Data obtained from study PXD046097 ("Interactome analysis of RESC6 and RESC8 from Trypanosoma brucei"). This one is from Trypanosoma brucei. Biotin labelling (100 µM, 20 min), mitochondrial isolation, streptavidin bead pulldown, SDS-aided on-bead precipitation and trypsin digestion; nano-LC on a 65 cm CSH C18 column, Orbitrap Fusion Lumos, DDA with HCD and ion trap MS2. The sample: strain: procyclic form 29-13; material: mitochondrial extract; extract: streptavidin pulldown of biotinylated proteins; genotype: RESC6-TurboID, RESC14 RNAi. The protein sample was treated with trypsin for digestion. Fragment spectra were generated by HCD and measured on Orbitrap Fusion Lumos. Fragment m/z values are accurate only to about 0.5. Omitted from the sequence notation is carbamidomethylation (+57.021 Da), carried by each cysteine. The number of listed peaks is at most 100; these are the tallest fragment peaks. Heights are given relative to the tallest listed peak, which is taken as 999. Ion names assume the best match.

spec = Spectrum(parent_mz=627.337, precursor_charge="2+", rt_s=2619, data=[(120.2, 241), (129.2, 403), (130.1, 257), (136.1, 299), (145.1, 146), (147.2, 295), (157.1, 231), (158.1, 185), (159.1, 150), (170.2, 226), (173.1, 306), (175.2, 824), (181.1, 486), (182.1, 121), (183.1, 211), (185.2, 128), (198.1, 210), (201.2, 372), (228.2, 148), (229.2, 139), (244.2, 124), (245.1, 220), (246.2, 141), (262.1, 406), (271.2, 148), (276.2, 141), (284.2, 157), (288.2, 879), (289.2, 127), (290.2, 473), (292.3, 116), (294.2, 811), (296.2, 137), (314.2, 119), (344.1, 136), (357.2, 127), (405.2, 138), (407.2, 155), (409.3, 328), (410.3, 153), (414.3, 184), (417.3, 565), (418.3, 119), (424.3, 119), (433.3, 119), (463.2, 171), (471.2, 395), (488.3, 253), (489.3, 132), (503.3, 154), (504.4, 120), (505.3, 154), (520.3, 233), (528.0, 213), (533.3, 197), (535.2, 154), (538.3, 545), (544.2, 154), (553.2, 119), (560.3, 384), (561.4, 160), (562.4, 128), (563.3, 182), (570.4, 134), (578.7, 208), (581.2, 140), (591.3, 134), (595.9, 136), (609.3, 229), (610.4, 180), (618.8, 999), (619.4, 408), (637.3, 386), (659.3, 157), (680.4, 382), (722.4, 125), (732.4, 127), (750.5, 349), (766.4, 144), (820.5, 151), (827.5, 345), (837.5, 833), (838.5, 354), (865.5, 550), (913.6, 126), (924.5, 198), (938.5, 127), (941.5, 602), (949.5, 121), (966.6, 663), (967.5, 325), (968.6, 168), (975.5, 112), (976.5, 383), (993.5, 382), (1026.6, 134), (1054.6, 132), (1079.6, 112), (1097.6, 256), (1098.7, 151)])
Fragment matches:
y(1)+ +R: 175.2
y(2)+ +L: 288.2
y(3)+ +E: 417.3
y(6)+ +YAD: 766.4
y(7)+ +F: 913.6
y(8)+ +L: 1026.6
y(9)+ +A: 1097.6
b(2)+ +RA: 228.2
b(4)+ +LF: 488.3
b(6)+ +YA: 722.4
b(7)+ +D: 837.5
b(8)+ +E: 966.6
b(9)+ +L: 1079.6
y(2)-NH3+: 271.2
b(7)-NH3+: 820.5
b(8)-NH3+: 949.5
a(1)+: 129.2
F immonium: 120.2
Y immonium: 136.1
y(3)+ 13C: 418.3
b(7)+ 13C: 838.5
b(8)+ 13C: 967.5
y(9)+ 13C: 1098.7
Best hit: RALFYADELR
Probability correct: 99%
Calculated mass: 1252.6564 Da; Backbone bonds with an ion: 8 of 9; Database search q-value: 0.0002; Protein: Uncharacterized protein (Tb08.5H5.720, Q57UI2); Protein positions: 2245-2254; Organism: Trypanosoma brucei; Residues whose order the peaks leave open: Y5-A6